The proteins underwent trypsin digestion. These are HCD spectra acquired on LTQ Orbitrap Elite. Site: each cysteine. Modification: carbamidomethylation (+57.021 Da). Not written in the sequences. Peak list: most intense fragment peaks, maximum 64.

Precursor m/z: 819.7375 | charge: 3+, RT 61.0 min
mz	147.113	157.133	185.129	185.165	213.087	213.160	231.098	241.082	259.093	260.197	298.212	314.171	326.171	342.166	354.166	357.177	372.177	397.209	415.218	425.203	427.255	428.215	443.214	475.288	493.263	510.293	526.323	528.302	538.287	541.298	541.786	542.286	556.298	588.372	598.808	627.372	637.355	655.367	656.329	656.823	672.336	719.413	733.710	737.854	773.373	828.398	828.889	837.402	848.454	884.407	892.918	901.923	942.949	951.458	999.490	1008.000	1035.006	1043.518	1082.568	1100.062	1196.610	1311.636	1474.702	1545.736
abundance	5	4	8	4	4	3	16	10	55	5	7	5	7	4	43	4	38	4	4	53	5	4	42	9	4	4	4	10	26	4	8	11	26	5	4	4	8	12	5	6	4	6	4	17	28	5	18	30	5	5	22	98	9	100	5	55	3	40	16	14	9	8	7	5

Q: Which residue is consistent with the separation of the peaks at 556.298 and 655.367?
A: Spacing 99.069 -> valine (V), residue mass 99.068.

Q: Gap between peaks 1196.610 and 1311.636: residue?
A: The residue matching the gap of 115.026 is aspartate (D), residue mass 115.027.

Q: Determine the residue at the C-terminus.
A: Lysine (K)

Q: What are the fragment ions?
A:
147.113,y1 +K
260.197,y2 +I
475.288,y4 +SQ
588.372,y5 +L
719.413,y6 +M
848.454,y7 +E
493.263,y8++ +H
1082.568,y9 +P
541.786,y9++
1196.610,y10 +N
598.808,y10++
1311.636,y11 +D
656.329,y11++
1474.702,y12 +Y
737.854,y12++
1545.736,y13 +A
773.373,y13++
837.402,y14++ +Q
901.923,y15++ +E
951.458,y16++ +V
1008.000,y17++ +L
1043.518,y18++ +A
1100.062,y19++ +L
733.710,y19+++
259.093,b2 +EE
372.177,b3 +L
443.214,b4 +A
556.298,b5 +L
655.367,b6 +V
828.398,y14-H2O++
828.889,y14-NH3++
892.918,y15-H2O++
942.949,y16-NH3++
999.490,y17-NH3++
1035.006,y18-NH3++
241.082,b2-H2O
354.166,b3-H2O
425.203,b4-H2O
538.287,b5-H2O
637.355,b6-H2O
231.098,a2
415.218,a4
528.302,a5
627.372,a6
157.133,internal-LA-CO
185.129,internal-LA
185.165,internal-LV-CO
213.160,internal-LV
298.212,internal-LAL
314.171,internal-ELA
357.177,internal-VEQ
427.255,internal-ELAL
428.215,internal-VEQA

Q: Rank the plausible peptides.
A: EELALVEQAYDNPHEMLSQIK, probability 99%